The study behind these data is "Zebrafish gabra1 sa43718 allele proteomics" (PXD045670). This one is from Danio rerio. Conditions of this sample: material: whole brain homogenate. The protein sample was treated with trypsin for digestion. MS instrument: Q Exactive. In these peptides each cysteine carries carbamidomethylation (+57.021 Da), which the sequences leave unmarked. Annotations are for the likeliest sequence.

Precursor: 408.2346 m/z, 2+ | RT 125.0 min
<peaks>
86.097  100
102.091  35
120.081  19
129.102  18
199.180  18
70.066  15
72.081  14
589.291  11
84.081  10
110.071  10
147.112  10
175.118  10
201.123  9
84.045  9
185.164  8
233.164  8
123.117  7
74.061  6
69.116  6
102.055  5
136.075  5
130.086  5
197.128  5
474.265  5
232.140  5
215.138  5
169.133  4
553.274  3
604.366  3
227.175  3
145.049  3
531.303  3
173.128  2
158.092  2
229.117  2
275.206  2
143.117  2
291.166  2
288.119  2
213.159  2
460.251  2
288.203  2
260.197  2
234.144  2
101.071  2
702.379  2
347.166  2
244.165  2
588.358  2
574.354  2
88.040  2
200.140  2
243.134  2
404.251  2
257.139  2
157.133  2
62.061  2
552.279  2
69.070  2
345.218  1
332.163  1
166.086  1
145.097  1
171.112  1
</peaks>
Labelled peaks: 84.045 = E-H2O immonium, 86.097 = L/I immonium, 88.040 = D immonium, 102.055 = E immonium, 158.092 = y1-NH3, 175.118 = y1, 199.180 = a2, 227.175 = b2, 232.140 = y2, 474.265 = y4, 589.291 = y5, 702.379 = y6
What it could be: {"LLDIEGR": "fairly high, 95%"}
Modifications: none; Theoretical neutral mass: 814.4549 Da; Mass error: -0.3 ppm; Matched intensity: 39%; Backbone bonds with an ion: 5 of 6; Neutral mass: 814.455 Da; Residues whose order the peaks leave open: I4-E5